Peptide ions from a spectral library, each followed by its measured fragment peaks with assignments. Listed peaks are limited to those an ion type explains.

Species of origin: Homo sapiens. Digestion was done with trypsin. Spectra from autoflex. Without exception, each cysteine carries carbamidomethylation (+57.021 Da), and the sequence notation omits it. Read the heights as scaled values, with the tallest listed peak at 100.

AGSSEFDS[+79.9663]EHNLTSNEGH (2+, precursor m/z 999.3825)
543.22[13] <y5>
644.26[13] <y6>
661.27[4] <y12-H3PO4++>
694.27[15] <b7>
734.80[7] <y13-H3PO4++>
757.34[12] <y7>
799.32[5] <y14-H3PO4++>
839.30[5] <y14-H2O++>
891.82[5] <y15++>
913.35[9] <b17-NH3++>
950.39[100] <precursor-H3PO4++>
990.37[18] <precursor-H2O++>
1008.45[11] <y9>
Estimated confidence: near certain

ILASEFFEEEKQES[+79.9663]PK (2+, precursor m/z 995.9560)
227.17[28] <b2>
244.16[23] <y2>
288.12[46] <internal ASE>
298.21[30] <b3>
364.15[51] <internal SEF>
435.19[31] <internal ASEF>
442.22[21] <y4-H3PO4>
496.28[26] <b5-H2O>
570.29[91] <y5-H3PO4>
583.24[22] <y9-H2O++>
651.23[31] <y5-NH3>
665.78[18] <y10++>
668.26[47] <y5>
690.32[21] <y11-H3PO4++>
690.82[26] <y11-H3PO4++ isotope>
698.38[100] <y6-H3PO4>
754.85[23] <y12-H3PO4++>
796.36[83] <y6>
827.42[97] <y7-H3PO4>
833.87[23] <y14-H3PO4++>
834.38[31] <y14-H3PO4++ isotope>
925.40[48] <y7>
946.96[38] <precursor-H3PO4++>
956.47[80] <y8-H3PO4>
1054.44[18] <y8>
1085.50[33] <y9-H3PO4>
1183.50[42] <y9>
1232.57[88] <y10-H3PO4>
1330.56[21] <y10>
1331.57[22] <y10 isotope>
1379.64[47] <y11-H3PO4>
Estimated confidence: near certain

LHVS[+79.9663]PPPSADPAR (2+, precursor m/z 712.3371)
251.15[12] <b2>
343.21[28] <y3>
350.21[22] <b3>
419.24[23] <b4-H3PO4>
440.22[5] <y4-H2O>
454.23[6] <y9++>
517.21[38] <b4>
538.27[4] <y11-H3PO4++>
587.26[6] <y11++>
655.80[26] <y12++>
663.35[84] <precursor-H3PO4++>
663.85[100] <precursor-H3PO4++ isotope>
695.33[10] <y7-H2O>
810.41[5] <y8>
907.46[99] <y9>
976.49[6] <y10-H3PO4>
983.49[6] <b10-H3PO4>
1074.46[23] <y10>
1075.56[22] <y11-H3PO4>
1081.47[14] <b10>
1173.52[15] <y11>
Estimated confidence: near certain

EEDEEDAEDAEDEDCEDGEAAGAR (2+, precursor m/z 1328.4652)
303.17[19] <y3>
356.10[16] <b3-H2O>
374.21[51] <y4>
445.25[42] <y5>
631.31[100] <y7>
632.20[17] <b5>
729.22[25] <b6-H2O>
746.34[74] <y8>
747.24[12] <b6>
800.26[44] <b7-H2O>
818.26[49] <b7>
875.38[29] <y9>
929.29[22] <b8-H2O>
947.30[54] <b8>
1003.85[16] <y19-H2O++>
1035.40[51] <y10>
1062.34[50] <b9>
1150.44[74] <y11>
1319.46[16] <precursor-H2O++>
1319.97[39] <precursor-NH3++>
1394.52[16] <y13>
Estimated confidence: near certain

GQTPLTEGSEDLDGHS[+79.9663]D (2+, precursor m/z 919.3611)
186.09[21] <b2>
287.14[41] <b3>
312.19[25] <internal TPL>
479.26[16] <b5-H2O>
480.24[18] <b5-NH3>
495.12[17] <y4>
598.31[12] <b6>
610.14[10] <y5>
723.24[23] <y6>
727.36[24] <b7>
727.76[11] <y13++>
760.34[10] <b15-H2O++>
776.29[100] <y14++>
826.81[41] <y15++>
838.26[11] <y7>
871.41[15] <b9>
910.36[15] <precursor-H2O++>
910.84[21] <precursor-NH3++>
1013.38[12] <y10-H3PO4>
1111.36[37] <y10>
1228.55[10] <b12>
1341.46[12] <y12>
Estimated confidence: near certain

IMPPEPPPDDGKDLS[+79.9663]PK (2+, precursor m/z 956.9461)
217.14[3] <a2>
227.10[9] <internal PE>
245.13[3] <b2>
324.15[24] <internal PPE>
411.16[3] <y3>
426.27[4] <y4-H3PO4>
518.26[3] <internal PPEPP>
568.27[2] <b5>
575.79[3] <y11-H3PO4++>
576.29[4] <y11-H3PO4++ isotope>
624.32[8] <y12-H3PO4++>
664.30[3] <y12-H2O++>
664.79[4] <y12-NH3++>
673.30[19] <y12++>
673.80[22] <y12++ isotope>
688.84[4] <y13-H3PO4++>
689.34[4] <y13-H3PO4++ isotope>
726.41[2] <y7-H3PO4>
785.89[80] <y15-H3PO4++>
786.34[2] <y14++>
786.39[100] <b15-H3PO4++>
825.87[6] <y15-H2O++>
826.38[13] <y15-NH3++>
834.88[86] <y15++>
859.45[3] <b8>
900.40[3] <y16++>
947.93[3] <precursor-H2O++>
1053.52[3] <y10-H3PO4>
1150.57[5] <y11-H3PO4>
1247.63[13] <y12-H3PO4>
1248.56[3] <y11>
1345.59[10] <y12>
Estimated confidence: near certain